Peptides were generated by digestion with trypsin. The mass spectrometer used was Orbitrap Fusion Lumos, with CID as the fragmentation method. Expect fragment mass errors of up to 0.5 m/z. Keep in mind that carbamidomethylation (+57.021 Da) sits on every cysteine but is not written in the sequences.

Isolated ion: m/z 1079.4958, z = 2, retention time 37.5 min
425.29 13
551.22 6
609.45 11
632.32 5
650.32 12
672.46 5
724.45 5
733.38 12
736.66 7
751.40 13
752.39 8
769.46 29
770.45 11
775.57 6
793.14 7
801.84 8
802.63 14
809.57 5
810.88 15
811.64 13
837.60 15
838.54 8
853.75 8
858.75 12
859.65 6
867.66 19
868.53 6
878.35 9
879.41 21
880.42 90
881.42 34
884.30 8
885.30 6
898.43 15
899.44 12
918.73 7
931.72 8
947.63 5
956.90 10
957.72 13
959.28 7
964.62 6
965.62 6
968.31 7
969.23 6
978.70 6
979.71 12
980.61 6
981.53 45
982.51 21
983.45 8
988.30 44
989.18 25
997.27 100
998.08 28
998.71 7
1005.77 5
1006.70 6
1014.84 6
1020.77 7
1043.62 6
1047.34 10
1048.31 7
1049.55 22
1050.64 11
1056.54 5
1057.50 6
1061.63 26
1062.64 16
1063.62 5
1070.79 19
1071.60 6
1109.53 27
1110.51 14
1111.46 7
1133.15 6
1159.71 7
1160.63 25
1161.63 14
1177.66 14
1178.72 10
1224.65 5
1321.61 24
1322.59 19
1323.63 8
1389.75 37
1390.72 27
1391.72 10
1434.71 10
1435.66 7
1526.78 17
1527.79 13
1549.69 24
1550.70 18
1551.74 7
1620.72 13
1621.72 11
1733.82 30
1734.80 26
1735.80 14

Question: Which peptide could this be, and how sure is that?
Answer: MNGTLDHPDQPDLDAIKMF (confidence 0.99)

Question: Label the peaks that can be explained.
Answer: 425.29 (y3), 609.45 (y5), 632.32 (b6), 724.45 (y6), 751.40 (b7-H2O), 769.46 (b7), 770.45 (b7 iso1), 810.88 (b15++), 837.60 (y7), 867.66 (b16++), 931.72 (b17++), 981.53 (b9), 982.51 (b9 iso1), 997.27 (b18++), 1049.55 (y9), 1050.64 (y9 iso1), 1070.79 (precursor-H2O++), 1109.53 (b10), 1110.51 (b10 iso1), 1159.71 (y10-H2O), 1160.63 (y10-NH3), 1161.63 (y10-NH3 iso1), 1177.66 (y10), 1178.72 (y10 iso1), 1321.61 (b12), 1322.59 (b12 iso1), 1389.75 (y12), 1390.72 (y12 iso1), 1434.71 (b13), 1435.66 (b13 iso1), 1526.78 (y13), 1527.79 (y13 iso1), 1549.69 (b14), 1550.70 (b14 iso1), 1620.72 (b15), 1621.72 (b15 iso1), 1733.82 (b16), 1734.80 (b16 iso1)

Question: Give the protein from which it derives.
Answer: CUGBP Elav-like family member 1 (CELF1, Q92879), residues 1 to 19.